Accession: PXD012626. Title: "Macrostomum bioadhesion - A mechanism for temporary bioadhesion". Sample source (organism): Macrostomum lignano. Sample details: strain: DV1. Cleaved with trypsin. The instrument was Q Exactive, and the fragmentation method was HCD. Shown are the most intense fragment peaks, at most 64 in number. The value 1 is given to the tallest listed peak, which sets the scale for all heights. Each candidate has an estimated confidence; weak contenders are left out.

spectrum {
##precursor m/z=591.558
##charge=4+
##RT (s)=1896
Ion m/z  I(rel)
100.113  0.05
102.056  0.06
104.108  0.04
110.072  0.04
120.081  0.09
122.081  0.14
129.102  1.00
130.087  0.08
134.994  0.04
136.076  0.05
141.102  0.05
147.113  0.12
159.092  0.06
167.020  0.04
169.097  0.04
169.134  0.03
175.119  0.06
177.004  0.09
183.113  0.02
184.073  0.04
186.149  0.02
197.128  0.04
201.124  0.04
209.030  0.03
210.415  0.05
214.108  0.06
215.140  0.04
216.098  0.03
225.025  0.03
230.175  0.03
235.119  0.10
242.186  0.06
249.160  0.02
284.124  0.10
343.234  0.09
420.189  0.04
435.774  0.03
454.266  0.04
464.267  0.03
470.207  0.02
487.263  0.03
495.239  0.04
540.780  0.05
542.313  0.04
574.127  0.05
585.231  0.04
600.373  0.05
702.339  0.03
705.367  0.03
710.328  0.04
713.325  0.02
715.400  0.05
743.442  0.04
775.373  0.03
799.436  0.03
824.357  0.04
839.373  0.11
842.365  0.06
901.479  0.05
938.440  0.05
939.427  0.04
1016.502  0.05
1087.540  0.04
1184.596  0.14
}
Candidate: LKPHLM[Oxidation]SQEVPADWDKEPVK (0.99)
Chemical formula: C106H167N27O32S; Calculated mass: 2362.1991 Da; Bonds covered: 10 of 19; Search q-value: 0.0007; Order not shown by the fragments: L1-K2, P3-E9, K16-E17, P18-V19
Ions assigned: 147.11 = y1, 343.23 = y3, 600.37 = y5, 715.40 = y6, 901.48 = y7, 1016.50 = y8, 1087.54 = y9, 1184.60 = y10, 242.19 = b2, 540.78 = b9^2, 129.10 = y1-18, 130.09 = y1-17, 454.27 = y4-18, 284.12 = internal-PAD, 470.21 = internal-PADW, 495.24 = internal-PHLM[Oxidation], 585.23 = internal-PADWD, 710.33 = internal-PHLM[Oxidation]SQ, 713.33 = internal-PADWDK, 102.06 = imm(E), 110.07 = imm(H), 159.09 = imm(W)